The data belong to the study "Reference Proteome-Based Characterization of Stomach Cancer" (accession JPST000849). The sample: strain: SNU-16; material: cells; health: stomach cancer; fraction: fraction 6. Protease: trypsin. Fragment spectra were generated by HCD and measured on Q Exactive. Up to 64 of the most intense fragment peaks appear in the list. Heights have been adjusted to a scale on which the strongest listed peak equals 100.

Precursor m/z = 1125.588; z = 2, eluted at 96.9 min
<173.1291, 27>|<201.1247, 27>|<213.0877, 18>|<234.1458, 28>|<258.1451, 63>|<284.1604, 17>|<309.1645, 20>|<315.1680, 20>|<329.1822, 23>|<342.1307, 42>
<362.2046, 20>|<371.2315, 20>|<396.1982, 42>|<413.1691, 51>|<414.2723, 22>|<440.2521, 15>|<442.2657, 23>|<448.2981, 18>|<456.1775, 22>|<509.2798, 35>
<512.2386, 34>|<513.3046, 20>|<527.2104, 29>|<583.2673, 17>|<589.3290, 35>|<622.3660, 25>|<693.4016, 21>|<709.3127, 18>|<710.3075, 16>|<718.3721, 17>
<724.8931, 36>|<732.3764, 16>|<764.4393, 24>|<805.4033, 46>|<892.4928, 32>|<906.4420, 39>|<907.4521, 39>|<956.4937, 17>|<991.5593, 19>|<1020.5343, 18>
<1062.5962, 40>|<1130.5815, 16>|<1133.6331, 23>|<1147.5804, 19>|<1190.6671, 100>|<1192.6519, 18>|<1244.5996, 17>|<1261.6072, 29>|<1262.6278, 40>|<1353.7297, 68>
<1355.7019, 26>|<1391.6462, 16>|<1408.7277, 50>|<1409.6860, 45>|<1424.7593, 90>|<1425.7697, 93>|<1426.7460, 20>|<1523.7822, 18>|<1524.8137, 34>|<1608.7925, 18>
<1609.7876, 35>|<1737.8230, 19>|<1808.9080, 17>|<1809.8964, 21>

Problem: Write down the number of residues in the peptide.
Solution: Its length is 21 residues.

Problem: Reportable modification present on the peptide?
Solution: No, nothing to report.

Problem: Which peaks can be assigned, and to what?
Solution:
y2 +SK: 234.1458
y3 +Q: 362.2046
y5 +NL: 589.3290
y6 +E: 718.3721
y7 +S: 805.4033
y8 +T: 906.4420
y10 +QL: 1147.5804
y12 +FN: 1408.7277
y14 +SI: 1608.7925
y16 +AE: 1808.9080
b3 +SGI: 258.1451
b4 +L: 371.2315
b5 +A: 442.2657
b6 +A: 513.3046
y10-NH3: 1130.5815
y11-NH3: 1244.5996
a5: 414.2723
internal LQS: 329.1822
y8 iso1: 907.4521
y14 iso1: 1609.7876
y16 iso1: 1809.8964

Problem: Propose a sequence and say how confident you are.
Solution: SGILAAESIFNQLTSENLQSK
Posterior probability: 99%

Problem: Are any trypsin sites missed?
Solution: It has none.

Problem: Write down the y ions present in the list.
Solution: y2, y3, y5, y6, y7, y8, y10, y12, y14 and y16.

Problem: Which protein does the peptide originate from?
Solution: Electron transfer flavoprotein-ubiquinone oxidoreductase, mitochondrial (ETFDH, Q16134), residues 406 to 426.